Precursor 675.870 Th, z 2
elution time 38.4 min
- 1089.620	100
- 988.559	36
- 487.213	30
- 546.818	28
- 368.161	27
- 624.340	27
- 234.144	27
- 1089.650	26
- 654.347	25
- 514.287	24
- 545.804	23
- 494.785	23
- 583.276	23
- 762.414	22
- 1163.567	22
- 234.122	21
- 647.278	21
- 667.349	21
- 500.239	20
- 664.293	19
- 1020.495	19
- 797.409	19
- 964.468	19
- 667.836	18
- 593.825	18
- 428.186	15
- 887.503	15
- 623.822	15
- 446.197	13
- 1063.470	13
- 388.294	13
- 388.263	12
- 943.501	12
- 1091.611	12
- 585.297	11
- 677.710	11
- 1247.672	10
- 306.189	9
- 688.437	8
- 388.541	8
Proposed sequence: NFTTAEGIELKK [0.90]
Modified residues: none | Molecular formula: C60H99N15O20 | Calculated mass: 1349.7191 Da | Matched intensity: 34% | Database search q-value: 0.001 | Neutral mass: 1349.725 Da | Order not shown by the fragments: N1-F2, A5-E6, G7-E9, L10-K12
Fragment ions: {"234.122": "a2", "388.294": "y3", "446.197": "b4-H2O", "494.785": "y9^2+", "647.278": "b6-NH3", "664.293": "b6", "667.349": "prec-NH3^2+", "887.503": "y8", "988.559": "y9", "1089.620": "y10"}

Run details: Taxonomy: Flavobacterium johnsoniae. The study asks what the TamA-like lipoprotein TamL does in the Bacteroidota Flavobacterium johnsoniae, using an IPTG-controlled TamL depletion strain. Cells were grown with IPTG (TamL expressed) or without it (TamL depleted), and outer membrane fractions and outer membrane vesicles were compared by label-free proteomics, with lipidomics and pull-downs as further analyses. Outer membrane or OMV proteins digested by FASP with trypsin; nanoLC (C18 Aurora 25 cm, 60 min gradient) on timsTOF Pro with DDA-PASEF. The digesting enzyme was trypsin. The instrument used was timsTOF Pro.